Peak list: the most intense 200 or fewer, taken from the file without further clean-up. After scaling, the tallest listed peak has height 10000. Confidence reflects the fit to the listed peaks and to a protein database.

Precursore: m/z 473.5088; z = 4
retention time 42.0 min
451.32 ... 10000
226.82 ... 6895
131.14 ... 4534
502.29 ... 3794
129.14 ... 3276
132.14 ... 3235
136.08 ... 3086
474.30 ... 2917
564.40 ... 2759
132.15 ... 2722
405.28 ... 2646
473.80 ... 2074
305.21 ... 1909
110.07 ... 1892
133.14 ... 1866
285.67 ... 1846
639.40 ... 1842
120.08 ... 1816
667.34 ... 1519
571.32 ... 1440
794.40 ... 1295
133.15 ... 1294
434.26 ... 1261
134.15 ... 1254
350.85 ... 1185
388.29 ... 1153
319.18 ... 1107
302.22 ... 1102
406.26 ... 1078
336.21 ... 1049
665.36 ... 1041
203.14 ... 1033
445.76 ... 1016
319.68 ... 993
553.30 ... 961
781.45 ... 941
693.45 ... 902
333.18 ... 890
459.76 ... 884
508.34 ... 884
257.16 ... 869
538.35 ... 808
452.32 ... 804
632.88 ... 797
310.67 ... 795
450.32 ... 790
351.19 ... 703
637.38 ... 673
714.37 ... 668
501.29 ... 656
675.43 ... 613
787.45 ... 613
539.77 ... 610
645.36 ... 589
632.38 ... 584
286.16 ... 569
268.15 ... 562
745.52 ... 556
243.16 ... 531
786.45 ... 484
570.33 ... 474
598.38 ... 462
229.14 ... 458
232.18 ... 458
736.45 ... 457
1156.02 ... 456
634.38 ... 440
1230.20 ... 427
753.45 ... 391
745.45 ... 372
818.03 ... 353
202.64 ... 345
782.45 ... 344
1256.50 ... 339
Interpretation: (tmtpro)-EHPLHC(cam)AGSFK(tmtpro)
Confidence: confident, 99%
Mods: a TMTpro tag on the N-terminus, carbamidomethylation on C6 and a TMTpro tag on K11; Formula: C72[13C]14H133N19[15N]4O22S; Precursor mass error: -0.3 ppm; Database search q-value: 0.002; Measured neutral mass: 1890.006 Da; Order not fixed by the main ion series: P3-L4, A7-S9
Ions assigned: 451.32: y1, 131.14: tag reporter, 129.14: tag reporter, 132.14: tag reporter, 132.15: tag reporter, 305.21: intact tag, 110.07: immonium H, 133.14: tag reporter, 120.08: immonium F, 571.32: b2, 133.15: tag reporter, 434.26: b1, 134.15: tag reporter, 406.26: a1, 553.30: b2-H2O, 781.45: b4, 459.76: b5^2, 452.32: y1 M+1, 539.77: b6^2, 286.16: b2^2, 598.38: y2, 753.45: a4, 782.45: b4 M+1

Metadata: The peptides result from digestion with trypsin. Run on Orbitrap Fusion Lumos.